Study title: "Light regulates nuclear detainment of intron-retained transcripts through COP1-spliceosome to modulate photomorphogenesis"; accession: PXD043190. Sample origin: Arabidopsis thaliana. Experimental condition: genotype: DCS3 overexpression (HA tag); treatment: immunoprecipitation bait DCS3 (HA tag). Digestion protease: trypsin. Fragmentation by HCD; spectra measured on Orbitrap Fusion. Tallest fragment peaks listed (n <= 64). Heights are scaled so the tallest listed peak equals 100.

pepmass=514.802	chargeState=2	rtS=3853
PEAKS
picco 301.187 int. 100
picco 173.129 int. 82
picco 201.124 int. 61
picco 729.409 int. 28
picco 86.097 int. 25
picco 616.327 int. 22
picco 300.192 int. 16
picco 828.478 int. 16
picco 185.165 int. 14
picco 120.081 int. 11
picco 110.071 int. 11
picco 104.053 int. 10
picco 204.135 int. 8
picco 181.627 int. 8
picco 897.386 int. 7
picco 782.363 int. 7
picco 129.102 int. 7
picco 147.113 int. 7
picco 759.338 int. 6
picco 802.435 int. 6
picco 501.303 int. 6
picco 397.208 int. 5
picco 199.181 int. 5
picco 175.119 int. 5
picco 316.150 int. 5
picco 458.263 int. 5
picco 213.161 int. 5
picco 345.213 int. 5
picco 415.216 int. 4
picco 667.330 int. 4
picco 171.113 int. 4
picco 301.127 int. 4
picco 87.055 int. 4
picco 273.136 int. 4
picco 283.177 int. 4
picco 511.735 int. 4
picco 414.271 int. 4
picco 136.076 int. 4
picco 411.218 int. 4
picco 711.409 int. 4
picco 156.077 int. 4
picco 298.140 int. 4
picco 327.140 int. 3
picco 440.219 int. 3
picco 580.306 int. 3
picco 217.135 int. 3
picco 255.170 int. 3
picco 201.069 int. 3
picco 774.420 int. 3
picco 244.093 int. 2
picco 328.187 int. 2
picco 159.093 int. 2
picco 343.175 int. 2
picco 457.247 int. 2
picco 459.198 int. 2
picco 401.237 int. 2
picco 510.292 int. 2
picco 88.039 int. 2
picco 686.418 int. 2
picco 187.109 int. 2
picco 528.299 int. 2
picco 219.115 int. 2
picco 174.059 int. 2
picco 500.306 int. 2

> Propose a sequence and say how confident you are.
SLVLDSIPGK
Estimated probability: 99%

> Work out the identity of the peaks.
301.187 -> y3, 173.129 -> a2, 201.124 -> b2, 729.409 -> y7, 86.097 -> immonium L/I, 616.327 -> y6, 300.192 -> b3, 828.478 -> y8, 185.165 -> internal LV-CO, 204.135 -> y2, 129.102 -> y1-H2O, 147.113 -> y1, 501.303 -> y5, 316.150 -> internal LDS, 213.161 -> internal LV, 415.216 -> internal VLDS, 283.177 -> y3-H2O, 414.271 -> y4, 711.409 -> y7-H2O, 298.140 -> internal LDS-H2O, 328.187 -> internal VLD, 510.292 -> b5-H2O, 88.039 -> immonium D, 187.109 -> y2-NH3, 528.299 -> b5, 500.306 -> a5